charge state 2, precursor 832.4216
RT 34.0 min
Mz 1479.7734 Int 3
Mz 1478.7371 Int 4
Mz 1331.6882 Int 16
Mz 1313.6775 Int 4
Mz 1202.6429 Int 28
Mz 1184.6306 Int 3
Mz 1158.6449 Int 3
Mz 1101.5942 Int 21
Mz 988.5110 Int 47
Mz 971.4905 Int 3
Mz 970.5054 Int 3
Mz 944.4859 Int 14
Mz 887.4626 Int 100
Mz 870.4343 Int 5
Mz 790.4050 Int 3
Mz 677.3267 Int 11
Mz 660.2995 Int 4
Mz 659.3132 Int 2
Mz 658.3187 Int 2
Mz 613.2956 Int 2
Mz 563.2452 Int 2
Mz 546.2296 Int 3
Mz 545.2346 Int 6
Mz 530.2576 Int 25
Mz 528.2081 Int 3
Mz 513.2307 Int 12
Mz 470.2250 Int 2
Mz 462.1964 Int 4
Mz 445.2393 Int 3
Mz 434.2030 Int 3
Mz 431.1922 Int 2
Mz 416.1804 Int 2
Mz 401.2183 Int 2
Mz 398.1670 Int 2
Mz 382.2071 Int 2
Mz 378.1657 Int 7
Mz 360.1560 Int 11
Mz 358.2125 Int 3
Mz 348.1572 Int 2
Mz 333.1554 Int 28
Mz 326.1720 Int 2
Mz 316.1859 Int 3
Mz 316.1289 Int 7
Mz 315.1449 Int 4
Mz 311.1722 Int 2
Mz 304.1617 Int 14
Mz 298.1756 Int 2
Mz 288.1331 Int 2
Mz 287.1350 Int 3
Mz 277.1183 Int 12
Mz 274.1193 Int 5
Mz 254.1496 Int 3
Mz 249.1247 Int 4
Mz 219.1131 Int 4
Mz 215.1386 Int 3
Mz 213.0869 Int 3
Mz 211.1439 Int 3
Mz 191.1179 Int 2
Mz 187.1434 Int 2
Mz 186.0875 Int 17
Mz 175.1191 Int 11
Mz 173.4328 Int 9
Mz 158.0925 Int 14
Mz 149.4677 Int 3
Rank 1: NAFETLTPIFPEER 0.99
Mods: none; Calculated monoisotopic mass: 1662.8253 Da; Explained intensity: 85%; Backbone bonds with an ion: 11 of 13; Precursor neutral mass: 1662.829 Da; Order taken from the database: N1-A2, P11-E12
Peaks accounted for:
Mz 1479.7734 Int 3 "unassigned"
Mz 1478.7371 Int 4 "unassigned"
Mz 1331.6882 Int 16 "y11"
Mz 1313.6775 Int 4 "y11-H2O"
Mz 1202.6429 Int 28 "y10"
Mz 1184.6306 Int 3 "y10-H2O"
Mz 1158.6449 Int 3 "unassigned"
Mz 1101.5942 Int 21 "y9"
Mz 988.5110 Int 47 "y8"
Mz 971.4905 Int 3 "y8-NH3"
Mz 970.5054 Int 3 "unassigned"
Mz 944.4859 Int 14 "unassigned"
Mz 887.4626 Int 100 "y7"
Mz 870.4343 Int 5 "y7-NH3"
Mz 790.4050 Int 3 "y6"
Mz 677.3267 Int 11 "y5"
Mz 660.2995 Int 4 "y5-NH3"
Mz 659.3132 Int 2 "unassigned"
Mz 658.3187 Int 2 "b6-H2O"
Mz 613.2956 Int 2 "unassigned"
Mz 563.2452 Int 2 "b5"
Mz 546.2296 Int 3 "unassigned"
Mz 545.2346 Int 6 "b5-H2O"
Mz 530.2576 Int 25 "y4"
Mz 528.2081 Int 3 "unassigned"
Mz 513.2307 Int 12 "y4-NH3"
Mz 470.2250 Int 2 "unassigned"
Mz 462.1964 Int 4 "b4"
Mz 445.2393 Int 3 "unassigned"
Mz 434.2030 Int 3 "a4"
Mz 431.1922 Int 2 "unassigned"
Mz 416.1804 Int 2 "y3-NH3"
Mz 401.2183 Int 2 "unassigned"
Mz 398.1670 Int 2 "unassigned"
Mz 382.2071 Int 2 "unassigned"
Mz 378.1657 Int 7 "internal FET"
Mz 360.1560 Int 11 "internal FET-H2O"
Mz 358.2125 Int 3 "internal PIF"
Mz 348.1572 Int 2 "internal AFE"
Mz 333.1554 Int 28 "b3"
Mz 326.1720 Int 2 "unassigned"
Mz 316.1859 Int 3 "internal TLT"
Mz 316.1289 Int 7 "b3-NH3"
Mz 315.1449 Int 4 "b3-H2O"
Mz 311.1722 Int 2 "unassigned"
Mz 304.1617 Int 14 "y2"
Mz 298.1756 Int 2 "internal TLT-H2O"
Mz 288.1331 Int 2 "unassigned"
Mz 287.1350 Int 3 "y2-NH3"
Mz 277.1183 Int 12 "internal FE"
Mz 274.1193 Int 5 "unassigned"
Mz 254.1496 Int 3 "unassigned"
Mz 249.1247 Int 4 "internal FE-CO"
Mz 219.1131 Int 4 "internal AF"
Mz 215.1386 Int 3 "internal TL"
Mz 213.0869 Int 3 "unassigned"
Mz 211.1439 Int 3 "internal PI"
Mz 191.1179 Int 2 "internal AF-CO"
Mz 187.1434 Int 2 "internal TL-CO"
Mz 186.0875 Int 17 "b2"
Mz 175.1191 Int 11 "y1"
Mz 173.4328 Int 9 "unassigned"
Mz 158.0925 Int 14 "a2"
Mz 149.4677 Int 3 "unassigned"

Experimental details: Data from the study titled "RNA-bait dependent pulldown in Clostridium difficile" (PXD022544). The sample was prepared from Clostridioides difficile 630. Sample details: strain: 630; material: cell lysate; extract: RNA-bait pull-down eluate (streptavidin beads). Digestion: trypsin. Instrument: Orbitrap Fusion (fragmentation by HCD).